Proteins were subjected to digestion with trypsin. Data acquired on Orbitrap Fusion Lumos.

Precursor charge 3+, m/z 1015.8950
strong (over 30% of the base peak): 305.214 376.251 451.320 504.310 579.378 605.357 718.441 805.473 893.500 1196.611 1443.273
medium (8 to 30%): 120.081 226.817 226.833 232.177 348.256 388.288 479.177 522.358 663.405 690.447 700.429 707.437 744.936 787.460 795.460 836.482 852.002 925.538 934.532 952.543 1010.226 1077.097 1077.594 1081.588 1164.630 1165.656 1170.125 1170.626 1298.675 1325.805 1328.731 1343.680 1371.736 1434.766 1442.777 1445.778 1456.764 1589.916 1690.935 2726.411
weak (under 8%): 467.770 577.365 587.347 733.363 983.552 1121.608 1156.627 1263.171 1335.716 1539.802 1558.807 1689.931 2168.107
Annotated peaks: {"451.320": "y1 +K(tmtpro)", "522.358": "y2 +A", "579.378": "y3 +G", "707.437": "y4 +Q", "836.482": "y5 +E", "893.500": "y6 +G", "1325.805": "y7 +K(tmtpro)", "663.405": "y7++", "744.936": "y8++ +Y", "1589.916": "y9 +T", "795.460": "y9++", "852.002": "y10++ +I", "925.538": "y11++ +F", "1164.630": "y15++", "1335.716": "y18++ +QTI", "376.251": "b1 +(tmtpro)-A", "504.310": "b2 +Q", "605.357": "b3 +T", "718.441": "b4 +I", "805.473": "b5 +S", "952.543": "b6 +F", "1081.588": "b7 +E", "1196.611": "b8 +D", "1343.680": "b9 +F", "1456.764": "b10 +I", "1077.097": "b13++ +TYK(tmtpro)", "1170.125": "b15++ +GE", "1263.171": "y17-NH3++", "587.347": "b3-H2O", "700.429": "b4-H2O", "787.460": "b5-H2O", "934.532": "b6-H2O", "1539.802": "b11-H2O", "348.256": "a1", "577.365": "a3", "690.447": "a4", "1010.226": "prec-NH3+++", "479.177": "int SFED", "120.081": "imm F", "305.214": "whole tag", "1077.594": "b13++ isotope", "1170.626": "b15++ isotope"}
Putative peptide: (tmtpro)-AQTISFEDFITYK(tmtpro)GEQGAK(tmtpro) (near certain)
Mods: a TMTpro tag on the N-terminus, a TMTpro tag on K13 and a TMTpro tag on K19; Precursor mass error: -0.3 ppm; Observed mass: 3044.663 Da; Stretches of unproven order: none